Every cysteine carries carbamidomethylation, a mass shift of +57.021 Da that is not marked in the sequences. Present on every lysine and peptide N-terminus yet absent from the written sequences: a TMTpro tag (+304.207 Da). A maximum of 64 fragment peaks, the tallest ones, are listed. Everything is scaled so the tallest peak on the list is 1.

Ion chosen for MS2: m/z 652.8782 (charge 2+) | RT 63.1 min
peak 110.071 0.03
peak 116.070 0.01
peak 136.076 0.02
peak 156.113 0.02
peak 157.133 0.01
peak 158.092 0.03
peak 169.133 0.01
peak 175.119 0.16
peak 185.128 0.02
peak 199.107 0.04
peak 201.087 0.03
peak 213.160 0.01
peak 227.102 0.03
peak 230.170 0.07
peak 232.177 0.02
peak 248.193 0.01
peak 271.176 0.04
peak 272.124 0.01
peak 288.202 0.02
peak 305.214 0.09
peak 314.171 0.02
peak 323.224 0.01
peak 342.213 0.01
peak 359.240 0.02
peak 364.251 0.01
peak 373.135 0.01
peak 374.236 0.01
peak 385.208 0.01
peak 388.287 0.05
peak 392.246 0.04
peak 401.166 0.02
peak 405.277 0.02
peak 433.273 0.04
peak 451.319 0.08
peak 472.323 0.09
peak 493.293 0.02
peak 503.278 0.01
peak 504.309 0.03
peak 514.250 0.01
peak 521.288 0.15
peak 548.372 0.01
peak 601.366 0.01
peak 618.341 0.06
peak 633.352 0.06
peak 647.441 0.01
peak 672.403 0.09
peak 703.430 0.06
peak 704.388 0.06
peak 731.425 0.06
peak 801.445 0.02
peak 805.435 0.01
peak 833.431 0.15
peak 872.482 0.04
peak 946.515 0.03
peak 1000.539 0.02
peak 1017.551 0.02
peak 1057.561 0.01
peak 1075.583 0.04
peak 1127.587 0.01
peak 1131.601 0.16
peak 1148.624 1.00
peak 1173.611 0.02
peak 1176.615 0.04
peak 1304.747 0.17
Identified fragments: y_1 175.119 | y_2 288.202 | y_3 359.240 | y_4 472.323 | y_5 601.366 | y_6 672.403 | y_7 801.445 | y_8 872.482 | b_1 433.273 | b_2 504.309 | b_3 633.352 | b_4 704.388 | b_5 833.431 | b_6 946.515 | b_7 1017.551 | y_1-NH3 158.092 | y_2-NH3 271.176 | y_3-NH3 342.213 | a_1 405.277 | a_5 805.435 | parent 1304.747 | internal AEA 272.124 | internal AEL 314.171 | internal AELA 385.208 | internal AEAE 401.166 | tag ion 305.214
Peptide call: QAEAELALR (0.99)
Mods: only the fixed ones
Theoretical neutral mass: 1303.7421 Da
Bond coverage: 8 of 8
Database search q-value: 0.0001
Source protein: Plectin (Plec, Q9QXS1)
Protein's organism: Mus musculus

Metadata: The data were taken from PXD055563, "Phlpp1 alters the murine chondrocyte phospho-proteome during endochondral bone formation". Taxonomy: Mus musculus. Sample details: material: chondrocytes; extract: total protein (unenriched); fraction: 04. Digested with trypsin. The instrument was Orbitrap Fusion Lumos.